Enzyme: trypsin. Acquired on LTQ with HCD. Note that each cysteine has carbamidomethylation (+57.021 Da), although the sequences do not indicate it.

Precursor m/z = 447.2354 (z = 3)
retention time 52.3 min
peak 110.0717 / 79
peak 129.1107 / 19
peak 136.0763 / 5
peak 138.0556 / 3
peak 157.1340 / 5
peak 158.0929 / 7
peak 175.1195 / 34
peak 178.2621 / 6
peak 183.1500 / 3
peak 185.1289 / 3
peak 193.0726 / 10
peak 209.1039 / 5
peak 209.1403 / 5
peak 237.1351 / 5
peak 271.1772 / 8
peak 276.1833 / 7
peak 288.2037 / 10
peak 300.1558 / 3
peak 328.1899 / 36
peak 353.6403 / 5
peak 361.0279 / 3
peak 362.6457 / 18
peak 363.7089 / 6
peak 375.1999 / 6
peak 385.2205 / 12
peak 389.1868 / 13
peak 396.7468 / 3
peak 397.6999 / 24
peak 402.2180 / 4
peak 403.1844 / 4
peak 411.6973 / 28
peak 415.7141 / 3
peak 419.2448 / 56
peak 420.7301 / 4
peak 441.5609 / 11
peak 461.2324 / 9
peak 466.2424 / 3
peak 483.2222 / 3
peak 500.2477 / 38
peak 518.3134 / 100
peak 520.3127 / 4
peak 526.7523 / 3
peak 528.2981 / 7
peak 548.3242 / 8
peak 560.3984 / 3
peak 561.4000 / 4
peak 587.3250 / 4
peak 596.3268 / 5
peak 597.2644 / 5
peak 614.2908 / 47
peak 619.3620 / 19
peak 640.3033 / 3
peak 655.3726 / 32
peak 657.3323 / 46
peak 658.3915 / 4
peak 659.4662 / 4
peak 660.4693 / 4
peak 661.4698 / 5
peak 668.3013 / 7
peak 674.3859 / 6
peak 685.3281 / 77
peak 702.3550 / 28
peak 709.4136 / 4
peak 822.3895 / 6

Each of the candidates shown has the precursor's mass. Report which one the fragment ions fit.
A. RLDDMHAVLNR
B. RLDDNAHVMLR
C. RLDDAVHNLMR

B.

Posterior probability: 0.99
Peak identities: 518.3134 is y(4), 110.0717 is immonium H, 685.3281 is b(6), 419.2448 is y(3), 614.2908 is b(5), 657.3323 is a(6), 500.2477 is b(4), 328.1899 is y(5)^2+, 175.1195 is y(1), 655.3726 is y(5), 411.6973 is b(7)^2+, 385.2205 is b(3), 441.5609 is p-NH3^3+, 288.2037 is y(2), 461.2324 is b(8)^2+, 271.1772 is y(2)-NH3, 668.3013 is b(6)-NH3, 158.0929 is y(1)-NH3, 363.7089 is y(6)^2+, 822.3895 is b(7), 597.2644 is b(5)-NH3, 209.1039 is int. AH, 237.1351 is int. HV, 209.1403 is int. HV-CO, 420.7301 is y(7)^2+, 403.1844 is b(7)-NH3^2+, 402.2180 is y(3)-NH3, 526.7523 is b(9)^2+, 483.2222 is b(4)-NH3